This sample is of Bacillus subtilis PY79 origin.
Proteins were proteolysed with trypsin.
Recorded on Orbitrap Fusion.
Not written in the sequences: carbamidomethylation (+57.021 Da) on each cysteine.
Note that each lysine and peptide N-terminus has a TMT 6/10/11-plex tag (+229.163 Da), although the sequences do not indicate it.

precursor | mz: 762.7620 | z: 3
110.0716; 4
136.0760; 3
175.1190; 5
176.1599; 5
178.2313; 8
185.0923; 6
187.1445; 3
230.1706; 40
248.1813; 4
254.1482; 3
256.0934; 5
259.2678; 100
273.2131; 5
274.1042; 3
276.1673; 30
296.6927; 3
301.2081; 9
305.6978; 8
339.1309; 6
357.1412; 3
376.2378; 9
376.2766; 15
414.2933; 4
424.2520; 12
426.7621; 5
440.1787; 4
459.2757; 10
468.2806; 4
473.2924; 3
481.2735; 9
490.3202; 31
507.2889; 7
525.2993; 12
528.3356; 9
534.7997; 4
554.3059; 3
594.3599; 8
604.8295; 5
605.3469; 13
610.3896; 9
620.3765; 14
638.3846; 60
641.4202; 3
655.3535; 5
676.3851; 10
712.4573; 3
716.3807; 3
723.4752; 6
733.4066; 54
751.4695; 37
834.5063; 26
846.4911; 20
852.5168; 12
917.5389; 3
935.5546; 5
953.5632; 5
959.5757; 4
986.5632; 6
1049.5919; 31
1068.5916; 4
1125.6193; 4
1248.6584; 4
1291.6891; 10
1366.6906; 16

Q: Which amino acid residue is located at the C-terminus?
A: Lysine (K)

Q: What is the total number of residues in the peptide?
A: Its length is 18 residues.

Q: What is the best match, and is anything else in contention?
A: GHTLITTDGTTLLGADNK - 99%

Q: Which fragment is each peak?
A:
mz,ion
110.0716,imm(H)
230.1706,whole tag
254.1482,b3-H2O^2
256.0934,int(TDG-H2O)
274.1042,int(TDG)
376.2378,b5^2
376.2766,y1
424.2520,b2
426.7621,b6^2
468.2806,b7-H2O^2
473.2924,y2-NH3
490.3202,y2
507.2889,b3-H2O
525.2993,b3
534.7997,b8^2
554.3059,b9-H2O^2
604.8295,b10-H2O^2
605.3469,y3
610.3896,a4
620.3765,b4-H2O
638.3846,b4
655.3535,b11-H2O^2
676.3851,y4
716.3807,y5-NH3
723.4752,a5
733.4066,y5
751.4695,b5
834.5063,b6-H2O
846.4911,y6
852.5168,b6
935.5546,b7-H2O
953.5632,b7
959.5757,y7
1068.5916,b8
1125.6193,b9

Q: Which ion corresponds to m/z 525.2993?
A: m/z 525.2993 is labelled b3, which refers to the first 3 residues (GHT), charge 1+.